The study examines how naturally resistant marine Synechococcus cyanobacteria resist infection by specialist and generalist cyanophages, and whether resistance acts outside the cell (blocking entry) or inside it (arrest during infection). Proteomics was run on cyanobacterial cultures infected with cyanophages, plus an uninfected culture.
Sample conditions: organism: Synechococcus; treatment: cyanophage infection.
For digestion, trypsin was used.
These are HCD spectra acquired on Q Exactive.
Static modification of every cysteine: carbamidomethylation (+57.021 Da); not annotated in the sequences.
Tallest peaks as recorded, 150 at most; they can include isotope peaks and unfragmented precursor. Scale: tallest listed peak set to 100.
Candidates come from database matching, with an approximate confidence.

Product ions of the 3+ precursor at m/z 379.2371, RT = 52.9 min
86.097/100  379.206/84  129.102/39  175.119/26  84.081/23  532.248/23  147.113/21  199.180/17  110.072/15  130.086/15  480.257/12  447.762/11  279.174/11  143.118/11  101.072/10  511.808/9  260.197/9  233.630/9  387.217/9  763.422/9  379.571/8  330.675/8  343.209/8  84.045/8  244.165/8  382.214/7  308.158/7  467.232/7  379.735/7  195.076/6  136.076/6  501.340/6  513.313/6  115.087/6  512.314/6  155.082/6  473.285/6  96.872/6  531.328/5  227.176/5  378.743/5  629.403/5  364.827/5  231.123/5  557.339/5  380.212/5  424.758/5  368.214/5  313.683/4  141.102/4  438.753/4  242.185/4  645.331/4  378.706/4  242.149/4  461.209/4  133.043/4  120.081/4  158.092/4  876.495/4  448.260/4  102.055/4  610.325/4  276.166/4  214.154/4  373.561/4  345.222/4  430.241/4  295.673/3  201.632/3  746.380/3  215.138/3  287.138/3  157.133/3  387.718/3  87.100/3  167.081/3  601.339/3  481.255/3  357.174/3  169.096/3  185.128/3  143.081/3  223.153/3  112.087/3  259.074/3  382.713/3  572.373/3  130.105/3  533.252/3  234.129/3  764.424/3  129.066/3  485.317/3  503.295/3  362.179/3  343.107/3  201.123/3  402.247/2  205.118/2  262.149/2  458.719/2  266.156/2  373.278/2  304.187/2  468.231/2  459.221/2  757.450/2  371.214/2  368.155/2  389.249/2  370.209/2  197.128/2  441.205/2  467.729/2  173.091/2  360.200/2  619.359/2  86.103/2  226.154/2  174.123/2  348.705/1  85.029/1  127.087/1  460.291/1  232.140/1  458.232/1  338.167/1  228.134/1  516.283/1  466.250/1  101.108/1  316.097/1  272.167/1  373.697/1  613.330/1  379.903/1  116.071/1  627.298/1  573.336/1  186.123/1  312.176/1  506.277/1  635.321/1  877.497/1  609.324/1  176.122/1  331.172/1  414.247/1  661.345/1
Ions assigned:
m/z 84.045: immonium Q-NH3
m/z 84.081: immonium K-NH3
m/z 86.097: immonium L/I
m/z 87.100: immonium L/I iso1
m/z 101.072: immonium Q
m/z 101.108: immonium K
m/z 110.072: immonium H
m/z 129.102: y1-H2O
m/z 130.086: y1-NH3
m/z 130.105: y1-H2O iso1
m/z 147.113: y1
m/z 242.149: GAI internal
m/z 242.185: b2
m/z 260.197: y2
m/z 373.278: y3
m/z 373.561: p-NH3^3
m/z 373.697: b8-NH3^2
m/z 382.214: b8^2
m/z 382.713: b8^2 iso1
m/z 430.241: b9-NH3^2
m/z 438.753: b9^2
m/z 447.762: y9^2
m/z 448.260: y9^2 iso1
m/z 501.340: y5
m/z 503.295: y10-NH3^2
m/z 511.808: y10^2
m/z 512.314: y10^2 iso1
m/z 572.373: y6
m/z 629.403: y7
m/z 746.380: b8-NH3
m/z 757.450: y8
m/z 763.422: b8
m/z 764.424: b8 iso1
m/z 876.495: b9
m/z 877.497: b9 iso1
Likeliest peptide: LKHQGAGAILK, probability 99%
PTMs: none; Explained intensity: 40%; Cleavages seen: 9 of 10; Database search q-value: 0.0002; Measured neutral mass: 1134.689 Da; Order not fixed by the main ion series: G7-A8